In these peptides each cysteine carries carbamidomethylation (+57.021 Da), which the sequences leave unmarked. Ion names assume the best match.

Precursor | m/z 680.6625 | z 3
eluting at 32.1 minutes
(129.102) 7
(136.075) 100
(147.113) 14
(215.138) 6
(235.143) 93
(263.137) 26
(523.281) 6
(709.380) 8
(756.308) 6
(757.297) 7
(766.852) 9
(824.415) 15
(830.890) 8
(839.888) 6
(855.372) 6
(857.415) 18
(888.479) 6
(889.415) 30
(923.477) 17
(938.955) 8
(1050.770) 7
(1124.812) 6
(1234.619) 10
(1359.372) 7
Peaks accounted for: 147.113 = y1 | 523.281 = y4 | 709.380 = y6 | 824.415 = y7 | 923.477 = y8 | 839.888 = y14++ | 889.415 = y15++ | 938.955 = y16++ | 263.137 = b2 | 129.102 = y1-H2O | 1234.619 = y11-CH4SO | 766.852 = y13-NH3++ | 830.890 = y14-H2O++ | 857.415 = y15-CH4SO++ | 235.143 = a2 | 136.075 = Y immonium
ID: YVVENHM[+15.9949]EVVDSVNYVK
Confidence: high
Could also be: none in contention
Error: -0.6 ppm
Bond coverage: 8 of 16
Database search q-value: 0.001
Protein: Serine/threonine-protein phosphatase 4 regulatory subunit 3-like central domain-containing protein (smk-1, H2KYN6)
Position in protein: 788-804
Precursor neutral mass: 2038.966 Da
Stretches of unproven order: E4-V9, S12-V13, N14-V16

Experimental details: Material from Caenorhabditis elegans was analysed. Sample conditions: material: embryos; treatment: heat stress (26 °C); extract: GFP-Trap immunoprecipitation. Cleaved with trypsin. Recorded with HCD fragmentation (instrument: Orbitrap Exploris 480).